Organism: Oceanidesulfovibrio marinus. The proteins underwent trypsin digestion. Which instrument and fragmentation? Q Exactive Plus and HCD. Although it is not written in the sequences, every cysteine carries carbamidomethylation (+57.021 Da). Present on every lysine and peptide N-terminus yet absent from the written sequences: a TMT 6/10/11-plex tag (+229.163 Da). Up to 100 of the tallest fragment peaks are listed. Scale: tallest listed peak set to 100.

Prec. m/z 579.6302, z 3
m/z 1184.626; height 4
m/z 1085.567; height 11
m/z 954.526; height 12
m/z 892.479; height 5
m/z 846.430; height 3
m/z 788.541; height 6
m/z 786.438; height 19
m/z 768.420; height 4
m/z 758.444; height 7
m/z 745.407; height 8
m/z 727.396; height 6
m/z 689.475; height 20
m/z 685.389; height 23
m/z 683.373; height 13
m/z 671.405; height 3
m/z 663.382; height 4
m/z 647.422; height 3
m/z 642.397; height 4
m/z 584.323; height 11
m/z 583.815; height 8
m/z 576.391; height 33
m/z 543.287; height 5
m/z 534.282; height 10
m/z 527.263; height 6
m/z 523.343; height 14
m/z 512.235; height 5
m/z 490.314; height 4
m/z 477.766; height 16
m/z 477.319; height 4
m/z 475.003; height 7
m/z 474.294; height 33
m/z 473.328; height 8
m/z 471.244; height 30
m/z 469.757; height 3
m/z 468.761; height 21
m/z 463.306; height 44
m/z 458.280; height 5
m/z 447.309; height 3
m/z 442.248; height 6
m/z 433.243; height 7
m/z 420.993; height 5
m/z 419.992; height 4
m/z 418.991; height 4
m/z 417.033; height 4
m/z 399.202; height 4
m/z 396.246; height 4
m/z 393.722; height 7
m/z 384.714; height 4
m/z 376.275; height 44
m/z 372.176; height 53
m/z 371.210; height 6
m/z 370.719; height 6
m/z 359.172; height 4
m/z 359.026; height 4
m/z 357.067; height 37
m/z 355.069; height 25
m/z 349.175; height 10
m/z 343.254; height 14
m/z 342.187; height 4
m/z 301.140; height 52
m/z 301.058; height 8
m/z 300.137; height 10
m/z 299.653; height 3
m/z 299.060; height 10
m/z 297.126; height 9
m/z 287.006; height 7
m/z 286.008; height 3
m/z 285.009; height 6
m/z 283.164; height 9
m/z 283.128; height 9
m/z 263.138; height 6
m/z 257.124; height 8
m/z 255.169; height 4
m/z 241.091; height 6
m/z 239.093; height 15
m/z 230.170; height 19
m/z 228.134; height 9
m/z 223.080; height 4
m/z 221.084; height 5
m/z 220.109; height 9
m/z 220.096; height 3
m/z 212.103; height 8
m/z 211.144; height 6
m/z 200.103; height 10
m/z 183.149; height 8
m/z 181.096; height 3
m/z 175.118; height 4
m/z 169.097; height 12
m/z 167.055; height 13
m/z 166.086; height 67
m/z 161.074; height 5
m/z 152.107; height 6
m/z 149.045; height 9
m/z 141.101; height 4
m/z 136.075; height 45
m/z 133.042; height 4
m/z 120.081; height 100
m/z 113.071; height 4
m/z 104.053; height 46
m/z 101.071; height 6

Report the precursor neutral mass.
Taking the proton mass 1.00728 off the m/z and then multiplying by 3 gives 1735.869 Da.

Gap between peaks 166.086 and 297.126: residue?
That is a gap of 131.040, so it matches methionine (M) (residue mass 131.040).

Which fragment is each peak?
[(166.086, "y1"), (297.126, "y2"), (343.254, "b1"), (474.294, "b2"), (685.389, "b4"), (786.438, "b5"), (954.526, "b7"), (1085.567, "b8"), (1184.626, "b9"), (768.420, "b5-H2O"), (758.444, "a5"), (257.124, "int QAG"), (300.137, "int PAM"), (359.172, "int MVQ"), (399.202, "int PAMV"), (527.263, "int PAMVQ"), (101.071, "Q immonium"), (104.053, "M immonium"), (120.081, "F immonium"), (230.170, "whole tag")]

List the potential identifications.
IMPNTPAMVQAGMF
Confidence: confident, 99%
Next best: nothing close

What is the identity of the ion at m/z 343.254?
Peak m/z 343.254 -> b1: the first residue (I), charge 1+.

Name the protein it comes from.
Pyrroline-5-carboxylate reductase (proC, A0A6P1ZEE9), residues 115 to 128.